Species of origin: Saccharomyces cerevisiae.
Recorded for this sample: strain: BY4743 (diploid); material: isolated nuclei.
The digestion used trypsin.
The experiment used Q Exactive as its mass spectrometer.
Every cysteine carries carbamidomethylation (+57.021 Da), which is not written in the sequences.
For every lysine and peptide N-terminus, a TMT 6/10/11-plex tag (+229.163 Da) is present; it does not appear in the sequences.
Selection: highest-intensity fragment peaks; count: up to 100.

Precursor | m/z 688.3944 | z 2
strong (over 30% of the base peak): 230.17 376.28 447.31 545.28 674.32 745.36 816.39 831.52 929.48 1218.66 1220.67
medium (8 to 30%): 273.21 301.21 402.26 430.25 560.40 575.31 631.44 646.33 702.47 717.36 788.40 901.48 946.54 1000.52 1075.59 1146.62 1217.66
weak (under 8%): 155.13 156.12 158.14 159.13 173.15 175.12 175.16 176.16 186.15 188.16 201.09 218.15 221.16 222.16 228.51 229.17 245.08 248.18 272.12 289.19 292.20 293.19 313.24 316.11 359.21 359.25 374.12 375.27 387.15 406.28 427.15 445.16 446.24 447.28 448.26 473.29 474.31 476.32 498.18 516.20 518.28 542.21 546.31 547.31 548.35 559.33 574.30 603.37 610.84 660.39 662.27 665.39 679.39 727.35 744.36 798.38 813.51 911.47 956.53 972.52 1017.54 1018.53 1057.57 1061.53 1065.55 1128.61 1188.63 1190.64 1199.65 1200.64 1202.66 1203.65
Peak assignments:
| m/z | ion |
|---|---|
| 230.17 | tag ion |
| 816.39 | b6 |
| 545.28 | b3 |
| 745.36 | b5 |
| 929.48 | b7 |
| 674.32 | b4 |
| 447.31 | y2 |
| 376.28 | y1 |
| 831.52 | y6 |
| 1000.52 | b8 |
| 560.40 | y3 |
| 301.21 | b1 |
| 631.44 | y4 |
| 430.25 | b2 |
| 702.47 | y5 |
| 273.21 | a1 |
| 1075.59 | y8 |
| 946.54 | y7 |
| 788.40 | a6 |
| 646.33 | a4 |
| 402.26 | a2 |
| 717.36 | a5 |
| 901.48 | a7 |
| 679.39 | p-H2O^2 |
| 813.51 | y6-H2O |
| 316.11 | internal-DEA |
| 387.15 | internal-DEAA |
| 798.38 | b6-H2O |
| 272.12 | internal-EAA |
| 374.12 | internal-EDE |
| 1057.57 | y8-H2O |
| 245.08 | internal-ED |
| 201.09 | internal-EA |
| 445.16 | internal-EDEA |
| 359.25 | y1-NH3 |
| 911.47 | b7-H2O |
| 972.52 | a8 |
| 727.35 | b5-H2O |
Best hit: AEDEAALAK
Estimated probability: 99%
Theoretical neutral mass: 1374.7760 Da; Precursor mass error: -1.3 ppm; Cleavages seen: 8 of 8; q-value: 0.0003; Precursor neutral mass: 1374.774 Da